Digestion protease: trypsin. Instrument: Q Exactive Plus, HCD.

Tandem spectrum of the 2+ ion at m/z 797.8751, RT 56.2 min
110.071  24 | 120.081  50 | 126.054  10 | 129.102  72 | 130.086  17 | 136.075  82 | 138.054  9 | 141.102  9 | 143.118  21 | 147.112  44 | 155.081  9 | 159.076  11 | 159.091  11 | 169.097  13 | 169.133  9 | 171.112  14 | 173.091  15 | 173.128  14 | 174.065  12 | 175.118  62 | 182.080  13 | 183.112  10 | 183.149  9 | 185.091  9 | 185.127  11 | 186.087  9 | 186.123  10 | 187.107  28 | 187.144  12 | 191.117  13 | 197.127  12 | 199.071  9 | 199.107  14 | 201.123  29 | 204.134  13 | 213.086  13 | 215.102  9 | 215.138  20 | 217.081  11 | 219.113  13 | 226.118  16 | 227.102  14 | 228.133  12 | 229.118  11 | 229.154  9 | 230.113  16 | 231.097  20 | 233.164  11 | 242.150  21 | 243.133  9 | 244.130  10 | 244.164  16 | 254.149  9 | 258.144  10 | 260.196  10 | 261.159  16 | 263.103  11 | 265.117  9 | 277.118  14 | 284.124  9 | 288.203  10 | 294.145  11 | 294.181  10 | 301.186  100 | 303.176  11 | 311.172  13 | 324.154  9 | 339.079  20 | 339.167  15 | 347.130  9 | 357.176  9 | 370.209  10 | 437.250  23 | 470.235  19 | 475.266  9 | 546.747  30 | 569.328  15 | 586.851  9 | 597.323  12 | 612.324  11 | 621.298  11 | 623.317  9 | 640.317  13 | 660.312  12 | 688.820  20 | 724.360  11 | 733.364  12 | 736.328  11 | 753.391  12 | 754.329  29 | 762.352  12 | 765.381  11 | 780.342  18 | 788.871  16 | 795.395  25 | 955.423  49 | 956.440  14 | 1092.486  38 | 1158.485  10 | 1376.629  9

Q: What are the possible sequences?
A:
  AFGGGLHC(+57.02)ATADVYR | 99%

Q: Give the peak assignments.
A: [(110.071, "Imm-H"), (120.081, "Imm-F"), (136.075, "Imm-Y"), (175.118, "y1"), (191.117, "a2"), (219.113, "b2"), (226.118, "internal ATA-H2O"), (228.133, "internal GGL"), (244.130, "internal ATA"), (437.250, "y3"), (546.747, "y9^2"), (612.324, "a7"), (623.317, "y5"), (640.317, "b7"), (660.312, "y12^2"), (688.820, "y13^2"), (724.360, "y6"), (762.352, "y14^2"), (788.871, "precursor-H2O^2"), (795.395, "y7"), (955.423, "y8"), (1092.486, "y9"), (1158.485, "b12"), (1376.629, "y13")]